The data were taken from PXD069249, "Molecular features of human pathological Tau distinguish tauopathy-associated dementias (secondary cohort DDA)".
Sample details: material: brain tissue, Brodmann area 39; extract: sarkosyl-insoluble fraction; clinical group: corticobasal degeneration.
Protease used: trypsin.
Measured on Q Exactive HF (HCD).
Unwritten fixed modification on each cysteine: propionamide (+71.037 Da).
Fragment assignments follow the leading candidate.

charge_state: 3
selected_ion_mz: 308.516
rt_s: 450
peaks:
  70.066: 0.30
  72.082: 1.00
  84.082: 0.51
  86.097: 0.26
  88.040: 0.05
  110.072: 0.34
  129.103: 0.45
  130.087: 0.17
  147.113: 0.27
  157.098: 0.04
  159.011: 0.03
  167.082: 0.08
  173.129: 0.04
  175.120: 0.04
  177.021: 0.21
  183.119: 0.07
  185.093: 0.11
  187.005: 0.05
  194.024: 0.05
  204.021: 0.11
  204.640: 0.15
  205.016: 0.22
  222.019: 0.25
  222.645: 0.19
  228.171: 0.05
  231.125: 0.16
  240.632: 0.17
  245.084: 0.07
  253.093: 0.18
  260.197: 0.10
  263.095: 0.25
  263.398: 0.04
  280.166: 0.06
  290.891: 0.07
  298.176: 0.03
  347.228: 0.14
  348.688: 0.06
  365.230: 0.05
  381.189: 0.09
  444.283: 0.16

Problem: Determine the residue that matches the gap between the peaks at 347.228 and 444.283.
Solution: The step is 97.055; proline (P) has residue mass 97.053 and matches it.

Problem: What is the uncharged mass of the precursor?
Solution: The value is 922.526 Da, the product of (m/z − 1.00728) and 3.

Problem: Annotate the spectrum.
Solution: Imm-P = 70.066 | Imm-V = 72.082 | Imm-K-NH3 = 84.082 | Imm-L/I = 86.097 | Imm-D = 88.040 | Imm-H = 110.072 | y1-H2O = 129.103 | y1-NH3 = 130.087 | y1 = 147.113 | internal PS-CO = 157.098 | internal PS-H2O = 167.082 | b3 2+ = 183.119 | internal PS = 185.093 | y4 2+ = 222.645 | b2 = 228.171 | b4 2+ = 240.632 | internal HD = 253.093 | y2 = 260.197 | internal PSL-H2O = 280.166 | internal PSL = 298.176 | y3 = 347.228 | y6 2+ = 348.688 | b3 = 365.230 | internal KHD = 381.189 | y4 = 444.283

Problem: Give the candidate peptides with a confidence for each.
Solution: VKHDPSLK (secure)

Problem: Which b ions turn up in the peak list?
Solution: b2, b3 and b4.

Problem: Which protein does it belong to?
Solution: Neurofascin (NFASC, O94856), residues 545 to 552.